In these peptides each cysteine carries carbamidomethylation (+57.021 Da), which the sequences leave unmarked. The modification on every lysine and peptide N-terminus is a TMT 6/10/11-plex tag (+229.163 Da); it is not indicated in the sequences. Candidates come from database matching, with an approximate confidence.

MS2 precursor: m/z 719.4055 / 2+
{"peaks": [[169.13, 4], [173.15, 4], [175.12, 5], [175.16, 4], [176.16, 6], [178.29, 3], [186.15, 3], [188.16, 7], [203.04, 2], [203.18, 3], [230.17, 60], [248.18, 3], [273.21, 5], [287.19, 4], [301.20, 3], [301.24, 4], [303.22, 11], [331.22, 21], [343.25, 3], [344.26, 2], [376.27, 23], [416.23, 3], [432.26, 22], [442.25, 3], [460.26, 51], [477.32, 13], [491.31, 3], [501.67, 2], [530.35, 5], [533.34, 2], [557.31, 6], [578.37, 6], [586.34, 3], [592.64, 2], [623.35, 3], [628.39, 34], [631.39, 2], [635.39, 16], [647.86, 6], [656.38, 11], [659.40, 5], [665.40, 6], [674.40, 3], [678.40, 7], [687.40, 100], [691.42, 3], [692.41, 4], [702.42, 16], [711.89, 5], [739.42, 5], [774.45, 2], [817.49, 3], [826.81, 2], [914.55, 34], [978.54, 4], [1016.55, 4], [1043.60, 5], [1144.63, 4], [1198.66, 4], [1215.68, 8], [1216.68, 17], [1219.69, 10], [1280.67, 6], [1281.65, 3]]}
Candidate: TEPVM(ox)GTTK 99%
Mods: oxidation on M5 | Error: +1.0 ppm | Intensity explained: 68% | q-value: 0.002 | Organism: Mus musculus | Precursor neutral mass: 1436.796 Da
Fragment assignments: 230.17 [cleaved tag], 303.22 [a1], 331.22 [b1], 376.27 [y1], 432.26 [a2], 442.25 [b2-H2O], 460.26 [b2], 477.32 [y2], 557.31 [b3], 578.37 [y3], 628.39 [a4], 635.39 [y4], 656.38 [b4], 687.40 [precursor-CH4SO 2+], 739.42 [b5-CH4SO], 817.49 [y6-CH4SO], 914.55 [y7-CH4SO], 978.54 [y7], 1043.60 [y8-CH4SO]

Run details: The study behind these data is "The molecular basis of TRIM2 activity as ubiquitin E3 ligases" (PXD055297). Organisms in this study: Homo sapiens and Mus musculus. The sample: method: TMT isobaric labelling, high pH reversed-phase fractionation, nanoLC-MS/MS DDA; fraction: fraction 11. Digestion: trypsin. Fragmentation type: HCD.